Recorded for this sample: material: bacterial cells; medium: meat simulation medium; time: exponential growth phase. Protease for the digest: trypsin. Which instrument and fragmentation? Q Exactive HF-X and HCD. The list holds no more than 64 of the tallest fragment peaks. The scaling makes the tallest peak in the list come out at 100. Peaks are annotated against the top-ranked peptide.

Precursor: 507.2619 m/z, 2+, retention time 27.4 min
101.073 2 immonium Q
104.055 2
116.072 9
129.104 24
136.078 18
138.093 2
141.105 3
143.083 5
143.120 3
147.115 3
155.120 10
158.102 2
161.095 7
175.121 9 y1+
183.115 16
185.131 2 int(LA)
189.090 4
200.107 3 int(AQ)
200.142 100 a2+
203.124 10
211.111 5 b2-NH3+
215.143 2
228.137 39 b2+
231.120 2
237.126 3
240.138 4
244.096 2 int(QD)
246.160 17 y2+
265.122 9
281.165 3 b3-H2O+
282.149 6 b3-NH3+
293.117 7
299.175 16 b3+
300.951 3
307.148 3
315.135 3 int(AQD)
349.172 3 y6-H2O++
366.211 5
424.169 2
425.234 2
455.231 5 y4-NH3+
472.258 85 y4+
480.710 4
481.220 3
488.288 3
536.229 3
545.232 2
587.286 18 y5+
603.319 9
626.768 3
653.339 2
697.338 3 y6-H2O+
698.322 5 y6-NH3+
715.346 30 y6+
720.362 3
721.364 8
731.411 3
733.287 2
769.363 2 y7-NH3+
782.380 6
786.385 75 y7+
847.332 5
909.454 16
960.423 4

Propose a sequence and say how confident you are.
NLAQDPEAR (confidence 0.99)

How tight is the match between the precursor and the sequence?
Theoretical m/z 507.2542; mass error +15.3 ppm.

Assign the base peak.
m/z 200.142 is due to a2+, that is, the first 2 residues (NL), charge 1+, minus CO.